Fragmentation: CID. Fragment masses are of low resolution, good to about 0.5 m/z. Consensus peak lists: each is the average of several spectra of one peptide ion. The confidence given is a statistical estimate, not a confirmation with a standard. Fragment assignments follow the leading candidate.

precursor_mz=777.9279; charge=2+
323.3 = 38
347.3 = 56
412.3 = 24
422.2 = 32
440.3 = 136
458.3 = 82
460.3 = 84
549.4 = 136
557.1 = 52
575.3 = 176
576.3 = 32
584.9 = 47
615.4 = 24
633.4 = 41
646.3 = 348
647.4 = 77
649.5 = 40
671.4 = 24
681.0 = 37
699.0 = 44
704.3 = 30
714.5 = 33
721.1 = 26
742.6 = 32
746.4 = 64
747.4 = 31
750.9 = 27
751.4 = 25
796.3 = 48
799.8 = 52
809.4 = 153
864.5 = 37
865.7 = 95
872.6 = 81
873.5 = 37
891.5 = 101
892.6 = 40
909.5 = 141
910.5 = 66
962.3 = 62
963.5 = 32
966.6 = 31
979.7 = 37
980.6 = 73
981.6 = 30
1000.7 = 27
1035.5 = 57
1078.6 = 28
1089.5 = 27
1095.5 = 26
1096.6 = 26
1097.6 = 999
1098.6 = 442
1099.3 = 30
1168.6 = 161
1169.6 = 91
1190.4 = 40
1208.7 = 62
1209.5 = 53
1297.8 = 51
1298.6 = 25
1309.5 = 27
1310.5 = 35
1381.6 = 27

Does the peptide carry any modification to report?
No modification to report.

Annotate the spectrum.
1097.6 y10, 1098.6 y10 iso1, 646.3 y6, 575.3 y5, 1168.6 y11, 909.5 b9, 549.4 y10++, 440.3 b5-H2O, 891.5 b9-H2O, 1169.6 y11 iso1, 460.3 y4, 458.3 b5, 872.6 y8, 647.4 y6 iso1, 980.6 b10, 910.5 b9 iso1, 1208.7 b12, 347.3 y3, 1209.5 b12 iso1, 1297.8 y12, 796.3 b8, 584.9 y11++, 699.0 y13++, 649.5 y12++, 873.5 y8 iso1, 576.3 y5 iso1, 981.6 b10 iso1, 1078.6 b11-NH3, 1000.7 y9, 1095.5 b11

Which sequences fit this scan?
GTVEAPQLLADITAR
Chance of being right: 99%

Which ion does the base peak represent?
m/z 1097.6 is assigned as y10, that is, the last 10 residues (PQLLADITAR), charge 1+.

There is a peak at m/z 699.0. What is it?
mz=699.0; ion=y13++; description=the last 13 residues (VEAPQLLADITAR), charge 2+

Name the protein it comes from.
Translocation and assembly module subunit TamB (tamB, P39321), residues 568 to 582.

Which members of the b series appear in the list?
b5, b8, b9, b10, b11 and b12.